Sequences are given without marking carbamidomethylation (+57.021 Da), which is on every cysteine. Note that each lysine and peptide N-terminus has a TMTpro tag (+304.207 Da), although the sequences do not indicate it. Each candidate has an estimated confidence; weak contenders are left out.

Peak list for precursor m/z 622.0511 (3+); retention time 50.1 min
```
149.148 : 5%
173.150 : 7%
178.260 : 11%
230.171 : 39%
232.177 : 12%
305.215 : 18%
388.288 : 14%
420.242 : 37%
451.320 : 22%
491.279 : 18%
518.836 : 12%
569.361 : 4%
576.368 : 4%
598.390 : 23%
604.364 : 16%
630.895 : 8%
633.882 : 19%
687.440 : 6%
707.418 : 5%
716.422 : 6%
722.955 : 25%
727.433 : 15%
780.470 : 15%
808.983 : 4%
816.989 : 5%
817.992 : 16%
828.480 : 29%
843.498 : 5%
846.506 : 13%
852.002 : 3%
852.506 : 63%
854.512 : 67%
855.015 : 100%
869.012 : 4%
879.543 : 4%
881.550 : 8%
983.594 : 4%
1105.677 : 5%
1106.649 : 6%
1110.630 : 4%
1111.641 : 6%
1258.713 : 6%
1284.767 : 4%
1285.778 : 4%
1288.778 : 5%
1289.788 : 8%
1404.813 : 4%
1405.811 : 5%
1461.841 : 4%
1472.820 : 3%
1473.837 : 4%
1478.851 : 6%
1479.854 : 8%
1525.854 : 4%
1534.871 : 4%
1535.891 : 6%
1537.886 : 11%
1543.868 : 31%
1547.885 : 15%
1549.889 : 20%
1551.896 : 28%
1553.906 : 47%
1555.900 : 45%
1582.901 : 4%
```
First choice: DALKTEFK
Estimated confidence: firm, 99%
Monoisotopic mass: 1863.1287 Da
Precursor error: +1.5 ppm
Matched intensity: 27%
Bonds covered: 7 of 7
Order not shown by the fragments: none
Peak labels: 420.242 b(1)+; 828.480 y(4)+; 722.955 y(7)++; 598.390 y(2)+; 451.320 y(1)+; 633.882 b(6)++; 491.279 b(2)+; 305.215 intact tag; 604.364 b(3)+; 727.433 y(3)+; 518.836 b(4)++; 630.895 y(5)++; 687.440 y(6)++; 707.418 b(7)++; 569.361 b(5)++; 576.368 a(3)+

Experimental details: The analysed material came from Mus musculus. Sample conditions: material: heart. Cleavage enzyme: trypsin. Acquired on Orbitrap Fusion Lumos with HCD.